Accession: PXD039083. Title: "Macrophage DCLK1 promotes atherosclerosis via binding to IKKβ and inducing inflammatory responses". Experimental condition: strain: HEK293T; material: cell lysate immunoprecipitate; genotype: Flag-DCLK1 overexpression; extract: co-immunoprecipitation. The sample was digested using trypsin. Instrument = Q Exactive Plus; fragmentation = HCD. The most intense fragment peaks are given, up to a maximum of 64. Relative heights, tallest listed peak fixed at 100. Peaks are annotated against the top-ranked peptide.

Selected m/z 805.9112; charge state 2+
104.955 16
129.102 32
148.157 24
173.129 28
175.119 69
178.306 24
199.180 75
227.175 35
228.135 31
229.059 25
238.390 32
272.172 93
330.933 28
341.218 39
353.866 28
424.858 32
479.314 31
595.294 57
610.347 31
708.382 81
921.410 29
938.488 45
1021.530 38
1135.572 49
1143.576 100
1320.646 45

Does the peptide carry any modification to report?
Yes, the peptide has oxidation on M6.

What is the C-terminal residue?
Arginine (R).

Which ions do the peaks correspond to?
175.119: y1
272.172: y2
595.294: y5
708.382: y6
938.488: y8
227.175: b2
341.218: b3
1021.530: y9-CH4SO
1135.572: y10-CH4SO
1320.646: y12-CH4SO
199.180: a2
228.135: internal-IN

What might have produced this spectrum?
  LINANM[Oxidation]MVLGHEPR [confident]

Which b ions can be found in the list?
b2 and b3.